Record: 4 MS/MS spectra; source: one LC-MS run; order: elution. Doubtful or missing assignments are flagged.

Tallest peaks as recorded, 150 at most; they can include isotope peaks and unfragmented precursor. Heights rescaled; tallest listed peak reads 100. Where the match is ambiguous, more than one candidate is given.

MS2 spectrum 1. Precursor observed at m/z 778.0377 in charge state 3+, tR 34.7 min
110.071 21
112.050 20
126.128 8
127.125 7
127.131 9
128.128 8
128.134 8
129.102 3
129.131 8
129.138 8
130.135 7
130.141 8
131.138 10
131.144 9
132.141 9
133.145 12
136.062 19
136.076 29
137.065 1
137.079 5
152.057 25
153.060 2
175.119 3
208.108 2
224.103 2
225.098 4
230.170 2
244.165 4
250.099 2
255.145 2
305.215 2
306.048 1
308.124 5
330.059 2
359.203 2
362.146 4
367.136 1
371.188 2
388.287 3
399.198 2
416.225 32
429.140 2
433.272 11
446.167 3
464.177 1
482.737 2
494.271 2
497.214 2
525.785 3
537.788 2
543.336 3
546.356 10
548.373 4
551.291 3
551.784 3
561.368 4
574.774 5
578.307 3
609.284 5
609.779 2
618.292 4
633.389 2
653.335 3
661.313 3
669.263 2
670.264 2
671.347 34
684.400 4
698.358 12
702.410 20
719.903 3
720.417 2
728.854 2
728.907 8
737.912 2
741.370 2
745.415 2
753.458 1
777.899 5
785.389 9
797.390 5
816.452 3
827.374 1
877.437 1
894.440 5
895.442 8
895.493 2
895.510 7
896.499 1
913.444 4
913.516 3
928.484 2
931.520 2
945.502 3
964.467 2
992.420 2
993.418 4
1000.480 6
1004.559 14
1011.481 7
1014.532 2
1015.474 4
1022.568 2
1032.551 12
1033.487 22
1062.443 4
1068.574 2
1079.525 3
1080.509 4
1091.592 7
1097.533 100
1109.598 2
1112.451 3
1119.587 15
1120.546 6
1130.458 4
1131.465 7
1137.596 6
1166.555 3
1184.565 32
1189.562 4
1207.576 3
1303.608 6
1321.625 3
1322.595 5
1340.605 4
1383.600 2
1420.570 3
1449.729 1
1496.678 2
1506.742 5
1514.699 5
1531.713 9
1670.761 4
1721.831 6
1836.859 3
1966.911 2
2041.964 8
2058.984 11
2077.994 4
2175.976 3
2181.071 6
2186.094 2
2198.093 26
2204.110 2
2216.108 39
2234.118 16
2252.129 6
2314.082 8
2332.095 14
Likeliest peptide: [TMTpro]-QLSS[Phospho]PNHSPSQSPNQSPR
P(correct): 98%
Matched intensity: 41%
Annotation: 110.071 = imm H, 126.128 = reporter ion, 127.125 = reporter ion, 127.131 = reporter ion, 128.128 = reporter ion, 128.134 = reporter ion, 129.131 = reporter ion, 129.138 = reporter ion, 130.135 = reporter ion, 130.141 = reporter ion, 131.138 = reporter ion, 131.144 = reporter ion, 132.141 = reporter ion, 133.145 = reporter ion, 175.119 = y1, 255.145 = y2-NH3, 305.215 = tag ion, 359.203 = y3, 433.272 = b1, 525.785 = b7-H3PO4^2, 546.356 = b2, 574.774 = b7^2, 609.284 = b8-H2O^2, 618.292 = b8^2, 633.389 = b3, 661.313 = y12^2, 698.358 = y6, 702.410 = b4-H3PO4, 785.389 = y7, 895.442 = y8-H2O, 913.444 = y8, 1000.480 = y9, 1011.481 = b6, 1079.525 = y10-H2O, 1080.509 = y10-NH3, 1097.533 = y10, 1137.596 = b8-H3PO4, 1166.555 = y11-H2O, 1184.565 = y11, 1303.608 = y12-H2O, 1321.625 = y12, 1449.729 = b11-H3PO4, 1514.699 = y14-H2O, 2332.095 = precursor

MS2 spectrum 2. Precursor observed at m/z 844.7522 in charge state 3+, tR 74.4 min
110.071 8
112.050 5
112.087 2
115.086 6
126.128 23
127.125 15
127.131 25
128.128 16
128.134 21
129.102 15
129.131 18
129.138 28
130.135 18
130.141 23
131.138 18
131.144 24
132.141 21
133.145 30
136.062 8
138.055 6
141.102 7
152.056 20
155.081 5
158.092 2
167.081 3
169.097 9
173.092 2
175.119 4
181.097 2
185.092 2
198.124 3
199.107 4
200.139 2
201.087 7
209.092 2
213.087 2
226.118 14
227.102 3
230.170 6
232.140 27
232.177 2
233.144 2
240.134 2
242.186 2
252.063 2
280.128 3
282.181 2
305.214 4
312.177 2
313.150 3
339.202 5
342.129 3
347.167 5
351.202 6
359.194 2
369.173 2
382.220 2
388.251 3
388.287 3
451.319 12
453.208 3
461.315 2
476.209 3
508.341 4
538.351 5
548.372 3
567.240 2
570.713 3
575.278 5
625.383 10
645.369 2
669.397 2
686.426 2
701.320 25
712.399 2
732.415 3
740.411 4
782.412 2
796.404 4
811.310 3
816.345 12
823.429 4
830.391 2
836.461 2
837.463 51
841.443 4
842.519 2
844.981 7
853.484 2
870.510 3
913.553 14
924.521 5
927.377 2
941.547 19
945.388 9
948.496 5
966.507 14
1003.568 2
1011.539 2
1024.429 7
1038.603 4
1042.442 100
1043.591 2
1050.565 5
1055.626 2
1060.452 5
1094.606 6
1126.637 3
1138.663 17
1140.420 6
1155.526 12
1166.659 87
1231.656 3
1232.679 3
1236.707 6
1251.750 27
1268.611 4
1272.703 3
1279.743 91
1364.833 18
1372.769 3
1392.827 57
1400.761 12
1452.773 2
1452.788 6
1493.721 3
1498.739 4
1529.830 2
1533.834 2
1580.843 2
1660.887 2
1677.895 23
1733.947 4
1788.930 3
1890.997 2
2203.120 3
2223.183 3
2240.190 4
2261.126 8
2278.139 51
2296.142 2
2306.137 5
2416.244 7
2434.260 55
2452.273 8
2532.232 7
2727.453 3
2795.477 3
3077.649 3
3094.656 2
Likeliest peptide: [TMTpro]-RPQPSAPQLLPEDGS[Phospho]VEDGR
P(correct): 99%
Matched intensity: 63%
Annotation: 112.087 = imm R-NH3, 126.128 = reporter ion, 127.125 = reporter ion, 127.131 = reporter ion, 128.128 = reporter ion, 128.134 = reporter ion, 129.131 = reporter ion, 129.138 = reporter ion, 130.135 = reporter ion, 130.141 = reporter ion, 131.138 = reporter ion, 131.144 = reporter ion, 132.141 = reporter ion, 133.145 = reporter ion, 141.102 = int(AP-CO), 158.092 = y1-NH3, 167.081 = int(PS-H2O), 169.097 = int(AP), 175.119 = y1, 185.092 = int(PS), 198.124 = int(PQ-CO), 199.107 = int(PE-CO), 209.092 = int(PE-H2O), 226.118 = int(PQ), 227.102 = int(PE), 232.140 = y2, 233.144 = y2 iso1, 305.214 = tag ion, 313.150 = int(QPS), 339.202 = int(PQL), 342.129 = int(PED), 347.167 = y3, 461.315 = b1, 476.209 = y4, 570.713 = y10^2, 575.278 = y5, 669.397 = b3-NH3, 686.426 = b3, 701.320 = y7-H3PO4, 816.345 = y8-H3PO4, 842.519 = a5, 853.484 = b5-NH3, 870.510 = b5, 913.553 = a6, 924.521 = b6-NH3, 941.547 = b6, 945.388 = y9-H3PO4, 1038.603 = b7, 1042.442 = y10-H3PO4, 1138.663 = a8, 1140.420 = y10, 1155.526 = y11-H3PO4, 1166.659 = b8, 1251.750 = a9, 1268.611 = y12-H3PO4, 1279.743 = b9, 1364.833 = a10, 1392.827 = b10, 1493.721 = y14-H3PO4, 1733.947 = b13, 2203.120 = b18-H3PO4, 2532.232 = precursor

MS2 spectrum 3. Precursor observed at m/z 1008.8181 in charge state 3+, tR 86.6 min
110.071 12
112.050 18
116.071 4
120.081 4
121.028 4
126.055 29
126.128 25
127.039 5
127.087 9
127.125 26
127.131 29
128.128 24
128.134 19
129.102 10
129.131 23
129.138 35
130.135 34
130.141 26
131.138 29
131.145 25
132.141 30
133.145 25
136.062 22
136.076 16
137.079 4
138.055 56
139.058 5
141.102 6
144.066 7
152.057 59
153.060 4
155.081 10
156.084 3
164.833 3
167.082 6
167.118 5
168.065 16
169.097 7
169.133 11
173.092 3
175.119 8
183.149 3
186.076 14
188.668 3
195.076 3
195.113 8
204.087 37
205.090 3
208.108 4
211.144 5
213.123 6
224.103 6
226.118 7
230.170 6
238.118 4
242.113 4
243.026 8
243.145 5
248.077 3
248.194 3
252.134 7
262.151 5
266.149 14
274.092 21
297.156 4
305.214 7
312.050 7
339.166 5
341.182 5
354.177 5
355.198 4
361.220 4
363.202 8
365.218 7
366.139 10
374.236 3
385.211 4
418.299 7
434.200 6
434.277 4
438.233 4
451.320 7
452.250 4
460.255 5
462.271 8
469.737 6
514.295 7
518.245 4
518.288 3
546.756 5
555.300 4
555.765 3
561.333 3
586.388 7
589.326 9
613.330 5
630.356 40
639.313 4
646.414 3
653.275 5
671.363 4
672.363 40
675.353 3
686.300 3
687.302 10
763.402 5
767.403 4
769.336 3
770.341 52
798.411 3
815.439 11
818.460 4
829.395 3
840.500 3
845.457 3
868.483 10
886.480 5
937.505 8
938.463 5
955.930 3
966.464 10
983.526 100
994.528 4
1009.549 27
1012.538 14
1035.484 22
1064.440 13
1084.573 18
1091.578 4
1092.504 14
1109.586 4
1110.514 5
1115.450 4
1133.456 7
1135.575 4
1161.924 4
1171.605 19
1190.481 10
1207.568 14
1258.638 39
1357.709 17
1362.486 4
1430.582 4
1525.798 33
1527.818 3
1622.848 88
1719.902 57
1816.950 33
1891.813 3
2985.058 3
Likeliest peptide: [TMTpro]-S[Phospho]SGAT[Phospho]PVSGPPPPAVSSTPAGQPTAVSR
P(correct): 60%
Also possible: [TMTpro]-SS[Phospho]GAT[Phospho]PVSGPPPPAVSSTPAGQPTAVSR - 40%
Annotation (best match): 126.128 = reporter ion, 127.087 = int(GP-CO), 127.125 = reporter ion, 127.131 = reporter ion, 128.128 = reporter ion, 128.134 = reporter ion, 129.131 = reporter ion, 129.138 = reporter ion, 130.135 = reporter ion, 130.141 = reporter ion, 131.138 = reporter ion, 131.145 = reporter ion, 132.141 = reporter ion, 133.145 = reporter ion, 141.102 = int(PA-CO), 155.081 = int(GP), 156.084 = int(GP) iso1, 167.118 = int(PP-CO), 169.097 = int(PA), 173.092 = int(TA), 175.119 = y1, 195.113 = int(PP), 224.103 = int(SGP-H2O), 226.118 = int(QP), 242.113 = int(SGP), 252.134 = int(GPP), 262.151 = y2, 266.149 = int(PPA), 305.214 = tag ion, 339.166 = int(SGPP), 341.182 = int(PVSG), 354.177 = int(PAGQ), 355.198 = int(PAVS), 361.220 = y3, 363.202 = int(PPPA), 365.218 = int(PPAV), 438.233 = int(PVSGP), 452.250 = int(PPAVS), 460.255 = int(PPPPA), 462.271 = int(PPPAV), 518.288 = b3-H3PO4, 589.326 = b4-H3PO4, 613.330 = y6-NH3, 630.356 = y6, 687.302 = b4, 763.402 = y16^2, 770.341 = b5-H3PO4, 798.411 = y8-NH3, 815.439 = y8, 886.480 = y9, 966.464 = b7-H3PO4, 983.526 = y10, 1064.440 = b7, 1084.573 = y11, 1110.514 = b9-H3PO4, 1133.456 = b8-H2O, 1171.605 = y12, 1190.481 = b9-H2O, 1207.568 = b10-H3PO4, 1258.638 = y13, 1357.709 = y14, 1525.798 = y16, 1622.848 = y17, 1719.902 = y18, 1816.950 = y19

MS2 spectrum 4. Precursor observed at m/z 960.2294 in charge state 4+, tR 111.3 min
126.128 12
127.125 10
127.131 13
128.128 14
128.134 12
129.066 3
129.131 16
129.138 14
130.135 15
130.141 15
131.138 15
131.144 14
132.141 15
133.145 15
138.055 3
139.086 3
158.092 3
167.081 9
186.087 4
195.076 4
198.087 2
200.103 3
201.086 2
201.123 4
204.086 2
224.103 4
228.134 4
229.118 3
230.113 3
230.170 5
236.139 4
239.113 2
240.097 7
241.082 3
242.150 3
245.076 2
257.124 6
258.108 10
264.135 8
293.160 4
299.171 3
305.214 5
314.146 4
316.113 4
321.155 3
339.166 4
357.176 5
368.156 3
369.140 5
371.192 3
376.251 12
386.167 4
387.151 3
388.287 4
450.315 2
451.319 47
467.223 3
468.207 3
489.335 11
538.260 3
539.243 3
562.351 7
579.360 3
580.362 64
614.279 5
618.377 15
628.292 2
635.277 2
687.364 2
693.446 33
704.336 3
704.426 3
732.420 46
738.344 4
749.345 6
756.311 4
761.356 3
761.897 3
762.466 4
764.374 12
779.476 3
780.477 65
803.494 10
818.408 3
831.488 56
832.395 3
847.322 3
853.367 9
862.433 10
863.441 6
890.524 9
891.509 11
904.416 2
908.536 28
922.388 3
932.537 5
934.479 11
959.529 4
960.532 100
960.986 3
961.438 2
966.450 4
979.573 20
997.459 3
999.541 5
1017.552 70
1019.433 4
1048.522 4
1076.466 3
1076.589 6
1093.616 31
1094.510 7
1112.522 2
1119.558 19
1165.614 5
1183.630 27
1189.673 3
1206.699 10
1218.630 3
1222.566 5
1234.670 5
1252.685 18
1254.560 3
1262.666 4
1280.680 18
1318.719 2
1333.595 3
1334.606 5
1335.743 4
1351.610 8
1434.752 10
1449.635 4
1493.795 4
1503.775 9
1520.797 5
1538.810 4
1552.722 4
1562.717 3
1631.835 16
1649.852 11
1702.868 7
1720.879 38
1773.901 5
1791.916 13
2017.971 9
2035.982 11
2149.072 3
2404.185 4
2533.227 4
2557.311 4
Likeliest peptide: [TMTpro]-ALENVEGPS[Phospho]PPGSQAAEDLQQEINAQSLEK[TMTpro]
P(correct): 98%
Matched intensity: 67%
Annotation: 126.128 = reporter ion, 127.125 = reporter ion, 127.131 = reporter ion, 128.128 = reporter ion, 128.134 = reporter ion, 129.131 = reporter ion, 129.138 = reporter ion, 130.135 = reporter ion, 130.141 = reporter ion, 131.138 = reporter ion, 131.144 = reporter ion, 132.141 = reporter ion, 133.145 = reporter ion, 158.092 = int(NA-CO), 186.087 = int(NA), 200.103 = int(QA), 201.086 = int(AE), 201.123 = int(SL), 228.134 = int(IN), 229.118 = int(VE), 230.113 = int(QE-CO), 240.097 = int(QE-H2O), 242.150 = int(LQ), 245.076 = int(ED), 257.124 = int(QQ), 258.108 = int(QE), 299.171 = int(INA), 305.214 = tag ion, 314.146 = int(NAQ), 316.113 = int(AED), 339.166 = int(PPGS), 357.176 = int(LEN), 368.156 = int(QQE-H2O), 371.192 = int(QEI), 376.251 = b1, 386.167 = int(QQE), 387.151 = int(AAED), 451.319 = y1, 467.223 = int(PPGSQ), 489.335 = b2, 538.260 = int(PPGSQA), 562.351 = y2-H2O, 580.362 = y2, 618.377 = b3, 693.446 = y3, 704.426 = a4, 732.420 = b4, 762.466 = y4-H2O, 780.477 = y4, 803.494 = a5, 831.488 = b5, 890.524 = y5-H2O, 891.509 = y5-NH3, 908.536 = y5, 979.573 = y6, 999.541 = b7-H2O, 1017.552 = b7, 1076.589 = y7-NH3, 1093.616 = y7, 1183.630 = b9-H3PO4, 1189.673 = y8-NH3, 1206.699 = y8, 1280.680 = b10-H3PO4, 1318.719 = y9-NH3, 1335.743 = y9, 1434.752 = b12-H3PO4, 1649.852 = b14-H3PO4, 1720.879 = b15-H3PO4, 1791.916 = b16-H3PO4, 2035.982 = b18-H3PO4, 2149.072 = b19-H3PO4, 2557.311 = y21

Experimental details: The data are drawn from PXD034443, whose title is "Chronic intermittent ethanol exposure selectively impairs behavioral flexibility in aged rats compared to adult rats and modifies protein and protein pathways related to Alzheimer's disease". Sample organism: Rattus norvegicus. Protease: trypsin. Measured on Q Exactive HF.